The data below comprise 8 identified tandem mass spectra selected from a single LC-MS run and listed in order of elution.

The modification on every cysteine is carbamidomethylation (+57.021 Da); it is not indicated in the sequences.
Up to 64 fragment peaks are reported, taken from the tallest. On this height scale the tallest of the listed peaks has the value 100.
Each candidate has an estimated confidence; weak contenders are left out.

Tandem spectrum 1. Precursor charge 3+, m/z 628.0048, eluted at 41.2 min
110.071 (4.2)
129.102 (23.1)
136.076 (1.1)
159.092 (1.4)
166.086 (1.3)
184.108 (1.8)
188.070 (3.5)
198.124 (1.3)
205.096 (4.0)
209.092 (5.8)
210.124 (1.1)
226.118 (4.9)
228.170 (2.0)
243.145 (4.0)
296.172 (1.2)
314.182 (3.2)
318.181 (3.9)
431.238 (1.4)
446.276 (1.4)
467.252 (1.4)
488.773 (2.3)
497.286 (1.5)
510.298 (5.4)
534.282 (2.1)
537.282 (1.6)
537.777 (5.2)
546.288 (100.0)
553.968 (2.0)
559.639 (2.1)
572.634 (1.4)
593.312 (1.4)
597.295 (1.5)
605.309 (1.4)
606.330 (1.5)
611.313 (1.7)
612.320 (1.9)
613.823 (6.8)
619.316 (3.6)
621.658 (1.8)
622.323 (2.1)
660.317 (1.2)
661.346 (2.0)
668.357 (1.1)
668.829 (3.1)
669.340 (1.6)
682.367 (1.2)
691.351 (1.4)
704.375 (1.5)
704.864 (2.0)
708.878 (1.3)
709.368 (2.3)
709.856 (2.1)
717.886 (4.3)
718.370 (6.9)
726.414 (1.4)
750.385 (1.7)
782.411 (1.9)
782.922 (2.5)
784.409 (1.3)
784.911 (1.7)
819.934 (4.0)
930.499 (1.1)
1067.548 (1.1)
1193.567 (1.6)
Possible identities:
1. NKAETAAKHGEAQVKIW as its M+1 isotope - very strong
PTMs: none
Theoretical neutral mass: 1879.9904 Da
Neutral mass: 1880.993 Da (M+1 peak)
Explained peaks: 718.370: b14^2, 226.118: b2-NH3, 110.071: H immonium, 243.145: b2, 819.934: y15^2, 205.096: y1, 318.181: y2, 314.182: b3, 668.829: b13^2, 709.368: b14-H2O^2, 709.856: b14-NH3^2, 534.282: y9^2, 782.411: b15^2, 621.658: precursor-H2O^3, 784.911: y14^2 M+1, 597.295: b6-H2O, 446.276: y3, 159.092: W immonium, 467.252: b9-H2O^2, 784.409: y14^2, 296.172: b3-H2O, 660.317: b13-NH3^2, 930.499: y8, 1067.548: y9

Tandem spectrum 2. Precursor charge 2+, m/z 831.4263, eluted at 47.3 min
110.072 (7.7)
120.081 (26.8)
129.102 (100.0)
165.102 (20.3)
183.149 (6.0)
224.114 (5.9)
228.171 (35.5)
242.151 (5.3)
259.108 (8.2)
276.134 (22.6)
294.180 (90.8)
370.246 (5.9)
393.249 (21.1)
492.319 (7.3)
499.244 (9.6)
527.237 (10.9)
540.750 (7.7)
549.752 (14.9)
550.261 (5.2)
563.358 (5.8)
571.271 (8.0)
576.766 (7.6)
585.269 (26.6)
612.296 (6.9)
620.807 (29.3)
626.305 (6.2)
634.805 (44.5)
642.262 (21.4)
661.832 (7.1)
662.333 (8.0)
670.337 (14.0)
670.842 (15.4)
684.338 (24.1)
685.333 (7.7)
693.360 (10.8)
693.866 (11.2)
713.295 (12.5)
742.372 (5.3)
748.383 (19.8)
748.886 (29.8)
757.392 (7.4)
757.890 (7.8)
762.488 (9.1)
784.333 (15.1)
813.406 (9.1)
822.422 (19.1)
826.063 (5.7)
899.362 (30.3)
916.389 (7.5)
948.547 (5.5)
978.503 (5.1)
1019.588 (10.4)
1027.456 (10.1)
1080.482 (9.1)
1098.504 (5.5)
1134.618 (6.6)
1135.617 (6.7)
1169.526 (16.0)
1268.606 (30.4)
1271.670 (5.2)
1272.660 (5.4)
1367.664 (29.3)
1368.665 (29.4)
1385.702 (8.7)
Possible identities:
1. FQNHDAADKAAVVKF as its M+1 isotope - very strong
PTMs: none
Theoretical neutral mass: 1659.8369 Da
Neutral mass: 1660.838 Da (M+1 peak)
Explained peaks: 294.180: y2, 634.805: b12^2, 228.171: internal-VK, 1268.606: b12, 899.362: b8, 748.886: y14-NH3^2, 1368.665: b13 M+1, 1367.664: b13, 120.081: F immonium, 585.269: b11^2, 684.338: b13^2, 276.134: b2, 642.262: b5, 393.249: y3, 748.383: b14^2, 822.422: precursor-NH3^2, 1169.526: b11, 784.333: b7, 549.752: b10^2, 713.295: b6, 693.866: y13^2 M+1, 527.237: b4, 693.360: y13^2, 1019.588: y10, 1027.456: b9, 499.244: a4, 762.488: y7, 1080.482: b10-H2O, 1385.702: y13, 259.108: b2-NH3, 757.890: y14^2 M+1, 110.072: H immonium, 540.750: b10-H2O^2, 757.392: y14^2, 492.319: y4, 1135.617: y11 M+1, 1134.618: y11, 370.246: internal-KAAV, 563.358: y5, 1098.504: b10, 948.547: y9, 242.151: internal-AAV, 1271.670: y12

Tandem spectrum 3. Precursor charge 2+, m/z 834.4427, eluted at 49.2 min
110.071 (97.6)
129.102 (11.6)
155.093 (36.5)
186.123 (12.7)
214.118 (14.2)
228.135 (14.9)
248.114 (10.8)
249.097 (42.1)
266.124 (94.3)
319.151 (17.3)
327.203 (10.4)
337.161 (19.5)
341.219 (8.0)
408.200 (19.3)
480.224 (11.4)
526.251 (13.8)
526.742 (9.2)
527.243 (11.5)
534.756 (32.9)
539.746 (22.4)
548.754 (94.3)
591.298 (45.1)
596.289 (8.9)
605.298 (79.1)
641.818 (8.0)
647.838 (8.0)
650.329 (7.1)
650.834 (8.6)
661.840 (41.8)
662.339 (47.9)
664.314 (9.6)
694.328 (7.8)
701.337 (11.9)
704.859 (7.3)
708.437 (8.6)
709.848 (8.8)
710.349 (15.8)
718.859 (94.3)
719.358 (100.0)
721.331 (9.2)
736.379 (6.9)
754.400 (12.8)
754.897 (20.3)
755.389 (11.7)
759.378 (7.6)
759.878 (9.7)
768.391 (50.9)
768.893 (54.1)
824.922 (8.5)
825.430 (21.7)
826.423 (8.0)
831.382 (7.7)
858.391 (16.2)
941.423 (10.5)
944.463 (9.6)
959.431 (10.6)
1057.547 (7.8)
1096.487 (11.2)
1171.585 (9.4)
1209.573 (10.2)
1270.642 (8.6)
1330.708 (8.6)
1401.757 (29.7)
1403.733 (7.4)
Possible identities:
1. HQAAQQGHTHIINVL as its M+1 isotope - very strong
PTMs: none
Theoretical neutral mass: 1665.8699 Da
Neutral mass: 1666.871 Da (M+1 peak)
Explained peaks: 719.358: b13^2 M+1, 110.071: H immonium, 548.754: b10^2, 266.124: b2, 718.859: b13^2, 605.298: b11^2, 768.893: b14^2 M+1, 768.391: b14^2, 662.339: b12^2 M+1, 249.097: b2-NH3, 661.840: b12^2, 1401.757: y13, 539.746: b10-H2O^2, 825.430: precursor-NH3^2, 337.161: b3, 408.200: b4, 319.151: b3-H2O, 858.391: b8, 710.349: b13-NH3^2, 228.135: internal-IN, 214.118: internal-NV, 186.123: internal-NV-CO, 480.224: b9^2, 1096.487: b10, 248.114: b2-H2O, 959.431: b9, 941.423: b9-H2O, 327.203: y3-H2O, 1209.573: b11, 759.878: b14-NH3^2, 664.314: b6, 721.331: b7, 596.289: b11-H2O^2, 709.848: b13-H2O^2, 1330.708: y12, 708.437: y6, 824.922: precursor-H2O^2, 341.219: internal-IIN, 759.378: b14-H2O^2

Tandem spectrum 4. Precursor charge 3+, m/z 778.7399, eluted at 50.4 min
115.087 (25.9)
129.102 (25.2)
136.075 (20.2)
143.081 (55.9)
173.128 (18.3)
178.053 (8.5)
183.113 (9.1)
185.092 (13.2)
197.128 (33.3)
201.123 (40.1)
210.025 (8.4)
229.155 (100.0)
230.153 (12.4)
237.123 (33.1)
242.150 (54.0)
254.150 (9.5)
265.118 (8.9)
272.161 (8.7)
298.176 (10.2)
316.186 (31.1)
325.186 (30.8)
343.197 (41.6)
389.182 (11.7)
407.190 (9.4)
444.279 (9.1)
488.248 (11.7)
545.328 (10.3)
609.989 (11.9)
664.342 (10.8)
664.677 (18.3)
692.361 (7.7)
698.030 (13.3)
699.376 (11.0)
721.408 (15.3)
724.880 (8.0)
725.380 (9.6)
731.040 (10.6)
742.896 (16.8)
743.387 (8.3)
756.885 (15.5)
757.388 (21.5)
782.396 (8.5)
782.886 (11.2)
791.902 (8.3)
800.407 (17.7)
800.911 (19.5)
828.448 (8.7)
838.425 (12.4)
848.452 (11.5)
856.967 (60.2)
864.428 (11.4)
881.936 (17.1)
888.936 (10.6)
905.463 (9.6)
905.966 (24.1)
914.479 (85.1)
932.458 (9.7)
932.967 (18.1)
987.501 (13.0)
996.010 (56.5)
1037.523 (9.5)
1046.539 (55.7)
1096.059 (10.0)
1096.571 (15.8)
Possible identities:
1. AAVTYN[+0.9840]GVDNNKNKGQLTKSPL as its M+1 isotope - strong
PTMs: deamidation on N6
Theoretical neutral mass: 2332.2023 Da
Neutral mass: 2333.198 Da (M+1 peak)
Explained peaks: 229.155: y2, 914.479: y17^2, 856.967: y16^2, 996.010: y18^2, 143.081: b2, 1046.539: y19^2, 242.150: b3, 343.197: b4, 201.123: internal-VT, 237.123: internal-TY-CO, 316.186: y3, 325.186: b4-H2O, 115.087: a2, 905.966: y17-NH3^2, 136.075: Y immonium, 173.128: internal-VT-CO, 721.408: y13^2, 698.030: y19^3, 185.092: internal-SP, 987.501: y18-NH3^2, 488.248: b5-H2O, 848.452: y16-NH3^2, 545.328: y5, 298.176: y3-H2O, 1096.059: y20^2, 1037.523: y19-H2O^2, 254.150: internal-AVT-H2O, 183.113: internal-VT-H2O, 444.279: y4, 265.118: internal-TY, 272.161: internal-AVT, 828.448: y15^2

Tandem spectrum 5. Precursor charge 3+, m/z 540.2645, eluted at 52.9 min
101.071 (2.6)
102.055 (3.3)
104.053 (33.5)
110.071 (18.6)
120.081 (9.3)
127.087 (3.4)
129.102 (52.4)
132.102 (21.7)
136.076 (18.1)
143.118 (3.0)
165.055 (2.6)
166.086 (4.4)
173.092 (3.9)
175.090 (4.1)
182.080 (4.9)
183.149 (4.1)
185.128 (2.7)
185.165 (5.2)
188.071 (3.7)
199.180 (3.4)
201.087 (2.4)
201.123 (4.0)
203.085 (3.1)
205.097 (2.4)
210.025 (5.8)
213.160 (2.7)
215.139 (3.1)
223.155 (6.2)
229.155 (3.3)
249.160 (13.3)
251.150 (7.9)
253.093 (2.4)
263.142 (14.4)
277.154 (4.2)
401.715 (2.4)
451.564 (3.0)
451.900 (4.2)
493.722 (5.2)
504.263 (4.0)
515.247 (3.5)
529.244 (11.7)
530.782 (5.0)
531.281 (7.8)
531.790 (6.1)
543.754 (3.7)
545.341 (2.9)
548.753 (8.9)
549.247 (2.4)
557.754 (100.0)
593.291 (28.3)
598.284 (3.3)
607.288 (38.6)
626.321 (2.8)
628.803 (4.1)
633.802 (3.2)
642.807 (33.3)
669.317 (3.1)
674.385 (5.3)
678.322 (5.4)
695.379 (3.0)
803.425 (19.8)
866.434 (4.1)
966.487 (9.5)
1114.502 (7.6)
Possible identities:
1. HIHTHDTSGAGVAAML as its M+1 isotope - very strong
PTMs: none
Theoretical neutral mass: 1616.7729 Da
Neutral mass: 1617.772 Da (M+1 peak)
Explained peaks: 557.754: b11^2, 607.288: b12^2, 104.053: M immonium, 642.807: b13^2, 132.102: y1, 110.071: H immonium, 263.142: y2, 529.244: b10^2, 548.753: b11-H2O^2, 251.150: b2, 1114.502: b11, 223.155: a2, 678.322: b14^2, 493.722: b9^2, 175.090: internal-AM-CO, 598.284: b12-H2O^2, 633.802: b13-H2O^2, 203.085: internal-AM, 669.317: b14-H2O^2, 626.321: b5, 253.093: internal-HD

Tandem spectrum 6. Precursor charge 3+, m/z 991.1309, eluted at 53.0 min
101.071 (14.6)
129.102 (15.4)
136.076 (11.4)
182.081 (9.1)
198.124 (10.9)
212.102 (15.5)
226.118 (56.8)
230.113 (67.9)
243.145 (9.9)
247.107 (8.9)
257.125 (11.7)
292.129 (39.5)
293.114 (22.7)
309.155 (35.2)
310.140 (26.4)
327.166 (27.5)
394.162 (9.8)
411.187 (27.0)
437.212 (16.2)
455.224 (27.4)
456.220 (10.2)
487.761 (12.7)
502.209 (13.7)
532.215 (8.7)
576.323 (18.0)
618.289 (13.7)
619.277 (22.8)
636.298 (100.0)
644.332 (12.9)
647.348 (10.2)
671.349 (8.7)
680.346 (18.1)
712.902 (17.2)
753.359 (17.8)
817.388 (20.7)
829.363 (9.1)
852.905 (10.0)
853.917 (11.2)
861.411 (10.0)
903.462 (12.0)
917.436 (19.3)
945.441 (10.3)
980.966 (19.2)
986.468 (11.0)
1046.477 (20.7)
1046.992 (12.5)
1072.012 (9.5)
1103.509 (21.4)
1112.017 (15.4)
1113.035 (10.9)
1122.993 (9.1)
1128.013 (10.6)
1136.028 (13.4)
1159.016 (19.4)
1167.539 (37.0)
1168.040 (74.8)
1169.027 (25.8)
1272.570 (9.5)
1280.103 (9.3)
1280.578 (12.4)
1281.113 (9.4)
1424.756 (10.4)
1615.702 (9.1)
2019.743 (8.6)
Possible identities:
1. KNPHVQQAAQNAAM[+15.9949]GAAQGAMNQPQTQY as its M+2 isotope - very strong
PTMs: oxidation on M14
Theoretical neutral mass: 2968.3668 Da
Neutral mass: 2970.371 Da (M+2 peak)
Explained peaks: 636.298: y5, 1168.040: b23^2 M+1, 230.113: internal-QT, 226.118: b2-NH3, 292.129: y2-H2O, 1167.539: b23^2, 309.155: internal-PQT-H2O, 327.166: internal-PQT, 455.224: internal-QPQT, 411.187: y3, 310.140: y2, 619.277: y5-NH3, 293.114: y2-NH3, 1103.509: b22^2, 817.388: b16^2, 1046.477: b21^2, 1159.016: b23-NH3^2, 980.966: b20^2, 576.323: b5, 753.359: b14^2, 212.102: internal-NP, 101.071: Q immonium, 618.289: y5-H2O, 644.332: b12^2, 487.761: b9^2, 903.462: b8, 257.125: internal-QQ, 136.076: Y immonium, 945.441: b19^2, 852.905: b17^2, 243.145: b2, 394.162: y3-NH3, 1280.103: b25^2, 182.081: y1, 671.349: b13-NH3^2

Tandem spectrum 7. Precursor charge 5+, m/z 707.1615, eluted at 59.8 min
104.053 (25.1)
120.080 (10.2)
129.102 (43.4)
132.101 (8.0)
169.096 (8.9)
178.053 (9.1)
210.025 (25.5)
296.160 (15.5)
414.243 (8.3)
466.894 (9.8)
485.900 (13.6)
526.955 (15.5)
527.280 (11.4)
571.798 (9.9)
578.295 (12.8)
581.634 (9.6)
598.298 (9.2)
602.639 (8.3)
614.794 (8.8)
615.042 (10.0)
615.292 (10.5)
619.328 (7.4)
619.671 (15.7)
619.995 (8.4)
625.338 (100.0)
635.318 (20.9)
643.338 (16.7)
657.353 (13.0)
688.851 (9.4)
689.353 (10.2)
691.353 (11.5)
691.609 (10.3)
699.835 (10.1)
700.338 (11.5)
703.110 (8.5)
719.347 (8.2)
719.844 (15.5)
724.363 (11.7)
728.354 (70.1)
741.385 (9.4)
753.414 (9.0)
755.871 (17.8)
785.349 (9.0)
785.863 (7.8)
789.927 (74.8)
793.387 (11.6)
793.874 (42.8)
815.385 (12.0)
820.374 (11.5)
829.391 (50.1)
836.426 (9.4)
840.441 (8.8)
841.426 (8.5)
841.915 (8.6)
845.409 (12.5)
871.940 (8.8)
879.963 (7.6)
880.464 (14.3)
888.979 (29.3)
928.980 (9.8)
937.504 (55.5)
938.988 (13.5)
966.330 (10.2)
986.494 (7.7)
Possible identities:
1. RGSLKDPAGCLNEGMAPPTPPKNPEEEQKAKAL as its M+1 isotope - strong
PTMs: only the fixed ones
Theoretical neutral mass: 3529.7657 Da
Neutral mass: 3530.771 Da (M+1 peak)
Explained peaks: 625.338: y17^3, 789.927: y14^2, 728.354: b14^2, 937.504: y17^2, 829.391: b16^2, 793.874: b15^2, 888.979: y16^2, 104.053: M immonium, 635.318: b12^2, 296.160: internal-PPT, 526.955: y14^3, 719.844: b14-NH3^2, 880.464: y16-NH3^2, 485.900: b14^3, 578.295: b11^2, 700.338: b13^2 M+1, 820.374: b16-H2O^2, 699.835: b13^2, 571.798: y10^2, 928.980: y17-NH3^2, 466.894: b13^3, 785.349: b15-NH3^2, 169.096: internal-PA, 840.441: y15^2, 414.243: b4, 719.347: b14-H2O^2, 132.101: y1, 879.963: y16-H2O^2

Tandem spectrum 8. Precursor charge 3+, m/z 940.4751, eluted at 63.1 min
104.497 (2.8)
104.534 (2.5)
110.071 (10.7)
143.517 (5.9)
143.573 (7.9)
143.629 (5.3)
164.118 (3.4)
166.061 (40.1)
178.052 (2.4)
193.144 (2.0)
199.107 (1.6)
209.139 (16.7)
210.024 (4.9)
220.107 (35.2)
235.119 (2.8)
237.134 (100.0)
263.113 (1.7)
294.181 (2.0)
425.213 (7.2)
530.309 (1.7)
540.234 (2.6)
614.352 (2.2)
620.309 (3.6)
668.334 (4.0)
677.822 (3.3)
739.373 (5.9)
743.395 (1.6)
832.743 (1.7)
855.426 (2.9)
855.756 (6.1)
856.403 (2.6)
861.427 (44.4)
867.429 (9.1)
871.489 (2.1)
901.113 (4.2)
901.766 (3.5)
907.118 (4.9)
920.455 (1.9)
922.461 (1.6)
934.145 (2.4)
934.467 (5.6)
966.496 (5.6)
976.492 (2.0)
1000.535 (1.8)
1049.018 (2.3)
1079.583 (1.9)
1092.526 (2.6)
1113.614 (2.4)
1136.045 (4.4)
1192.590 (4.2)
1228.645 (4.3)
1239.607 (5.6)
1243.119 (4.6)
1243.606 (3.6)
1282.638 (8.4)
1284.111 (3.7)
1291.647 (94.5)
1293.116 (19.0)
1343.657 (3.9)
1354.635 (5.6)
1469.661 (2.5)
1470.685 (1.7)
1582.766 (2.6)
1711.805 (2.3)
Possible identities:
1. VHPTLSSKEKEIDDCLVQAKDRSY as its M+1 isotope - very strong
PTMs: only the fixed ones
Theoretical neutral mass: 2817.3967 Da
Neutral mass: 2818.403 Da (M+1 peak)
Explained peaks: 237.134: b2, 1291.647: y22^2, 861.427: y22^3, 209.139: a2, 110.071: H immonium, 867.429: y7, 1282.638: y22-H2O^2, 425.213: y3, 739.373: y6, 934.467: precursor-NH3^3, 966.496: y8, 1354.635: y11, 1239.607: y10, 907.118: y23^3, 1243.119: y21^2, 1136.045: y19^2, 1192.590: y20^2, 668.334: y5, 620.309: y10^2, 677.822: y11^2, 235.119: internal-HP, 856.403: y14^2, 1092.526: y18^2, 1582.766: y13, 540.234: y4, 1469.661: y12, 934.145: precursor-H2O^3, 1049.018: y17^2, 1711.805: y14, 614.352: internal-PTLSSK, 976.492: b17^2, 1079.583: y9, 920.455: y15^2, 530.309: b5-H2O, 199.107: internal-PT

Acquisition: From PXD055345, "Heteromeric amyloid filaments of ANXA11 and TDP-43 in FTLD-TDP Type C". The sample was prepared from Homo sapiens. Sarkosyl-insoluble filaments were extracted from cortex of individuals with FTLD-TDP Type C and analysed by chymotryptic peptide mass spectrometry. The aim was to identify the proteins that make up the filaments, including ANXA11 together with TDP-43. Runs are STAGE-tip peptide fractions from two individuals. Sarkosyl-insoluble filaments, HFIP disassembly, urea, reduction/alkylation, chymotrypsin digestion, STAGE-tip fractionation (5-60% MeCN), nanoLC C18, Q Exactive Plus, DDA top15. Conditions of this sample: material: prefrontal cortex, sarkosyl-insoluble filament extract; clinical group: FTLD-TDP type C; extract: sarkosyl-insoluble, chymotrypsin digest; fraction: 4. Protein digestion was performed with chymotrypsin. Acquired on Q Exactive Plus with HCD.